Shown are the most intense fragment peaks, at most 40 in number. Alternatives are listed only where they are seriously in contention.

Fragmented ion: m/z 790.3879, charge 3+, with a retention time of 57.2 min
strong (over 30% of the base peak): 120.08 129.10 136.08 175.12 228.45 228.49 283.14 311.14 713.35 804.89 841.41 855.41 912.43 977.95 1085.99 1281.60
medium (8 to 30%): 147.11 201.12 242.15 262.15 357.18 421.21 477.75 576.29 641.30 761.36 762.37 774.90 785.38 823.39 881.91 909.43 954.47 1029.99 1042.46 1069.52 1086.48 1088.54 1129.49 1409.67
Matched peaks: y1 +R at 175.12, y5 at 576.29, y6 +H at 713.35, y6^2 at 357.18, y8 +GA at 841.41, y8^2 at 421.21, y9^2 +I at 477.75, y10 +D at 1069.52, y12 +PD at 1281.60, y12^2 at 641.30, y13 +Q at 1409.67, y15^2 +HV at 823.39, y17^2 +AT at 909.43, y19^2 +LQ at 1029.99, b2 +YF at 311.14, b9 at 1088.54, a2 at 283.14, int LQ at 242.15, imm F at 120.08, imm Y at 136.08
Assignment: YFLQATHVQPDDIGAHMNVGR
Confidence: 99%
Also possible: none found
Calculated monoisotopic mass: 2368.1382 Da
Explained intensity: 51%
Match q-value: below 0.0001
Protein: Protein O-mannosyl-transferase TMTC3 (TMTC3, Q6ZXV5)
Location: 468-488
Protein's organism: Homo sapiens
Observed mass: 2368.142 Da

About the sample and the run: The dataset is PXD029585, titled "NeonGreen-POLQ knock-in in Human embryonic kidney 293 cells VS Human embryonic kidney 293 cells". In terms of species, the sample is from Homo sapiens. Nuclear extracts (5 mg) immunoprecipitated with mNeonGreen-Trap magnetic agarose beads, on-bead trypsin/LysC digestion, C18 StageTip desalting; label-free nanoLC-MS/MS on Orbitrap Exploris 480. Protease for the digest: trypsin. For these measurements the instrument was Orbitrap Exploris 480 and fragmentation was done by HCD.